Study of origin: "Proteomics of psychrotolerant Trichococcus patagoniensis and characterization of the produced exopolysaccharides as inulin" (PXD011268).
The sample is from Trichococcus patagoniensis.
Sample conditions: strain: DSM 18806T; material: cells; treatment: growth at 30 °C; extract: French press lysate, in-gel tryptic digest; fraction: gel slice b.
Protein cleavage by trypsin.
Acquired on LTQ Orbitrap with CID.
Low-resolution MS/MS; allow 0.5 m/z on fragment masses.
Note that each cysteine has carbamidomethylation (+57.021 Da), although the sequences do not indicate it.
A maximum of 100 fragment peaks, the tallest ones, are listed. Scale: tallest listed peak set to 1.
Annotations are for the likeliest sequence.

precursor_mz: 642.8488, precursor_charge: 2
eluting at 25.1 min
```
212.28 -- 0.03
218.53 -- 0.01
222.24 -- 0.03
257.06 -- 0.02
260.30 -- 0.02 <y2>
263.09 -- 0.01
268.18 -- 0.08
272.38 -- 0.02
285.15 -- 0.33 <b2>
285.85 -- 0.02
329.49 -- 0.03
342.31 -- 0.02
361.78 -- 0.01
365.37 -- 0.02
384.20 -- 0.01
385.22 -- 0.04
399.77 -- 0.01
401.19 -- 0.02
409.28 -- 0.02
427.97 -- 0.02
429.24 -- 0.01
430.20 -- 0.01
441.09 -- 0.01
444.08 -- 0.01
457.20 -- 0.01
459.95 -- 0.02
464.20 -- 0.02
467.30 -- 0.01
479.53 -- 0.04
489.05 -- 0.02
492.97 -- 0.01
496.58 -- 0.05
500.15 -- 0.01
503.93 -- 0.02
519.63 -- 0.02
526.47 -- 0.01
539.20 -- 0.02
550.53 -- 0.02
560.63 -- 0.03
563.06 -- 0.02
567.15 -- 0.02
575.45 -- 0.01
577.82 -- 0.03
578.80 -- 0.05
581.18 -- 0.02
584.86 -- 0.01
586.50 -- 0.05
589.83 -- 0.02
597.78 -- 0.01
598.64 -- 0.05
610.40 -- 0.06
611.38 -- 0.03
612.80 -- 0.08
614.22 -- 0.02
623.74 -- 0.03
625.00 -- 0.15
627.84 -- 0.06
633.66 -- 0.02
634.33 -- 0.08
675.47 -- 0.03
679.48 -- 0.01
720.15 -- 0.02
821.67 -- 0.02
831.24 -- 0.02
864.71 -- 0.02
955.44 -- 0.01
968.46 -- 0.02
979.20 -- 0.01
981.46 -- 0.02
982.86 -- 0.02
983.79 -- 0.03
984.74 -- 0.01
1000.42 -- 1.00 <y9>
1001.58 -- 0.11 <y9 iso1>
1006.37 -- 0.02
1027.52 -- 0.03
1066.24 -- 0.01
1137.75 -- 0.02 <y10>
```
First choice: FHPTVNESILK
How sure: moderate, 75%
Other candidates: something unlisted [very low, 25%]